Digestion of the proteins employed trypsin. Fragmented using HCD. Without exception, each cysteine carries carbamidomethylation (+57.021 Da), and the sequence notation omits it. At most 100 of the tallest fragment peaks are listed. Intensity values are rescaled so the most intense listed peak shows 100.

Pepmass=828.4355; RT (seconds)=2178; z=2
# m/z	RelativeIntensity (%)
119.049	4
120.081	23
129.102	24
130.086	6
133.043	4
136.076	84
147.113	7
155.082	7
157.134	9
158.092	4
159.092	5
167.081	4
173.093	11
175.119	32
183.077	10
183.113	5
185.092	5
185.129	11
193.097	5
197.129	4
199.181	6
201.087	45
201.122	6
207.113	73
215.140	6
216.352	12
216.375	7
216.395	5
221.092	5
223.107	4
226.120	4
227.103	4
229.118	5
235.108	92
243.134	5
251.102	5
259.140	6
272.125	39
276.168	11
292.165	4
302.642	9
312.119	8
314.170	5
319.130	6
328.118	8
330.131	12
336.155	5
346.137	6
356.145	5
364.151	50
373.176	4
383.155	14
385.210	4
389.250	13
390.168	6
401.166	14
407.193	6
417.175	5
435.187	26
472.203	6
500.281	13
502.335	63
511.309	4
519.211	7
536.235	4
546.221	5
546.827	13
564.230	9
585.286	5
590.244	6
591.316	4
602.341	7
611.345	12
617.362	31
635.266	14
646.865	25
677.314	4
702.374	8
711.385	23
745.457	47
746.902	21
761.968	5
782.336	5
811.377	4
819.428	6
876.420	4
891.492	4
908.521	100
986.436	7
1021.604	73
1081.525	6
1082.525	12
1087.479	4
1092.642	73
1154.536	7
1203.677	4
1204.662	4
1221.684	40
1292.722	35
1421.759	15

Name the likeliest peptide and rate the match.
YAEAEALYKDILTR
How sure: 0.99

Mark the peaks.
y1 = 175.119; y2 = 276.168; y3 = 389.250; y4 = 502.335; y5 = 617.362; y6 = 745.457; y7 = 908.521; y8 = 1021.604; y8²⁺ = 511.309; y9 = 1092.642; y9²⁺ = 546.827; y10 = 1221.684; y10²⁺ = 611.345; y11 = 1292.722; y11²⁺ = 646.865; y12 = 1421.759; y12²⁺ = 711.385; y13²⁺ = 746.902; b2 = 235.108; b3 = 364.151; b4 = 435.187; b5 = 564.230; b6 = 635.266; b10 = 1154.536; y1-NH3 = 158.092; y2-NH3 = 259.140; y7-NH3 = 891.492; y10-H2O = 1203.677; y10-NH3 = 1204.662; y10-H2O²⁺ = 602.341; y12-H2O²⁺ = 702.374; b3-H2O = 346.137; b4-H2O = 417.175; b5-H2O = 546.221; a2 = 207.113; a3 = 336.155; a4 = 407.193; a5 = 536.235; parent-H2O²⁺ = 819.428; AL-CO internal = 157.134; AE-CO internal = 173.093; AE-H2O internal = 183.077; AL internal = 185.129; LT-H2O internal = 197.129; AE internal = 201.087; DI-CO internal = 201.122; LT internal = 215.140; DI internal = 229.118; AEA internal = 272.125; YK internal = 292.165; EAE-H2O internal = 312.119; EAL internal = 314.170; EAE internal = 330.131; AEAL internal = 385.210; AEAE internal = 401.166; Y immonium = 136.076

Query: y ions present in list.
y1, y2, y3, y4, y5, y6, y7, y8, y9, y10, y11, y12 and y13.

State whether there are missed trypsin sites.
1 missed, following K9.

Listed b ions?
b2, b3, b4, b5, b6 and b10.